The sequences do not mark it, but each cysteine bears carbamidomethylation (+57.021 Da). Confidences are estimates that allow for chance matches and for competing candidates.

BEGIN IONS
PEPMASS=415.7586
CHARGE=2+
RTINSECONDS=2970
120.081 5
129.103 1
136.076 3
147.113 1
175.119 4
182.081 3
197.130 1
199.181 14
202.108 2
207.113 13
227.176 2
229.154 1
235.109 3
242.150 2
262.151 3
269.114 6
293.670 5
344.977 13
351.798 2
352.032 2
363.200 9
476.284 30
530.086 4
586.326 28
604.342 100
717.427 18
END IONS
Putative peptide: LLQLTSR
Posterior probability: 99%
PTMs: none
Monoisotopic mass: 829.5022 Da
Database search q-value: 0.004
Neutral mass: 829.503 Da
Peptide ends: one end was not made by the enzyme
Order taken from the database: none
Fragment ions: 175.119 -> y1, 199.181 -> a2, 227.176 -> b2, 242.150 -> LQ internal, 262.151 -> y2, 293.670 -> y5-H2O(2+), 363.200 -> y3, 476.284 -> y4, 586.326 -> y5-H2O, 604.342 -> y5, 717.427 -> y6

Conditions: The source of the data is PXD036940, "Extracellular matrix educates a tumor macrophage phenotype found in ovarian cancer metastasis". Taxon: Homo sapiens. Sample details: clinical group: ovarian cancer metastasis; extract: ECM enrichment, urea solubilization, trypsin digest. The protease here was trypsin. The measurements were made on Q Exactive.